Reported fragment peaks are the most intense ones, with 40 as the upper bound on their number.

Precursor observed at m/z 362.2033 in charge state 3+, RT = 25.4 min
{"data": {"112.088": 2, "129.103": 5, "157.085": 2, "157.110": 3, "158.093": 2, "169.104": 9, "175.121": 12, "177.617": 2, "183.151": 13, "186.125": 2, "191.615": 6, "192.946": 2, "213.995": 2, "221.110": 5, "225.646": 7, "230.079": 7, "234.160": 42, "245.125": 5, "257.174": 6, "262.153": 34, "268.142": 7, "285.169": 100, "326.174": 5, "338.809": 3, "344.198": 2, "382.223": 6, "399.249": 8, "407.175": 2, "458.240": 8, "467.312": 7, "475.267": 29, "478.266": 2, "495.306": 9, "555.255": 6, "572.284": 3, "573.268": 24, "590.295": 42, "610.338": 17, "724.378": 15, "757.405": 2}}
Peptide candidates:
1. RQPIDNVSR, 0.99
Formula: C44H77N17O15
Bonds covered: 7 of 8
Protein: Integrator complex subunit 1 (INTS1, Q8N201)
Neutral mass: 1083.588 Da
Ion assignments: 112.09 [immonium R-17], 157.11 [y1-18], 158.09 [y1-17], 175.12 [y1], 191.62 [b3^2], 230.08 [int. DN], 245.13 [y2-17], 257.17 [a2], 262.15 [y2], 268.14 [b2-17], 285.17 [b2], 326.17 [int. PID], 344.20 [y3-17], 382.22 [b3], 458.24 [y4-17], 467.31 [a4], 475.27 [y4], 495.31 [b4], 572.28 [y5-18], 573.27 [y5-17], 590.30 [y5], 610.34 [b5], 724.38 [b6]

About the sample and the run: The sample originates from Homo sapiens. The protease here was trypsin. For these spectra the fragmentation method was HCD.